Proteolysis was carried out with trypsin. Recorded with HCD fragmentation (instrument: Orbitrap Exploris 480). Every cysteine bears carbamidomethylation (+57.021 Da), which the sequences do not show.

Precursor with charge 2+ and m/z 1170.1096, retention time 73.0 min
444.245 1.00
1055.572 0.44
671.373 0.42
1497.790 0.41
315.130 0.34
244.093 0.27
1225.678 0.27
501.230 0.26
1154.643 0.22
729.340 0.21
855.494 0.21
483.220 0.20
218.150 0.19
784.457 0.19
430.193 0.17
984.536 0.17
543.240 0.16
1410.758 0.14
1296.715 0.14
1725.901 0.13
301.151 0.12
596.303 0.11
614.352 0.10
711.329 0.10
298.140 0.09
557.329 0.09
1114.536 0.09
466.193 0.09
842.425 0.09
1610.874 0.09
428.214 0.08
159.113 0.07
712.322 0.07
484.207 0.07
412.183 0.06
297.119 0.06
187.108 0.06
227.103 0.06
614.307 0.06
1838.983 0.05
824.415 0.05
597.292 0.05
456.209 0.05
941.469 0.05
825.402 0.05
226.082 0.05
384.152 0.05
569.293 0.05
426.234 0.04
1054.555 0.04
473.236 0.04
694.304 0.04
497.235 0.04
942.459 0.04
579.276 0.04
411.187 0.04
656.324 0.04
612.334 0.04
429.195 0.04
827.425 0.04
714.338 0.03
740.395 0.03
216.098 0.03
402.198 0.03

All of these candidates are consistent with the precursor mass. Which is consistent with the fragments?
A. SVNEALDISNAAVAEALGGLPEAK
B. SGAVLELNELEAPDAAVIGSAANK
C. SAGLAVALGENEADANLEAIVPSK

Candidate A. Match counts for b and y ions: 24 for A, 1 for B and 1 for C.

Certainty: very high
Labelled peaks: a2 159.113, b2 187.108, internal NE-28 216.098, y2 218.150, internal NE-18 226.082, internal PE 227.103, internal NE 244.093, internal NEA-18 297.119, internal PEA 298.140, b3 301.151, internal NEA 315.130, a4 402.198, b4-18 412.183, y4-18 426.234, internal NEAL 428.214, internal EALD 429.195, b4 430.193, y4 444.245, a5 473.236, b5-18 483.220, b5-17 484.207, b5 501.230, y5 557.329, b6-18 596.303, b6-17 597.292, y6 614.352, y7 671.373, b7-18 711.329, b7 729.340, y16-18^2+ 740.395, y8 784.457, b8-18 824.415, b8-17 825.402, b8 842.425, y9 855.494, y10 984.536, y11 1055.572, b11 1114.536, y12 1154.643, y13 1225.678, y14 1296.715, y15 1410.758, y16 1497.790, y17 1610.874, y18 1725.901, y19 1838.983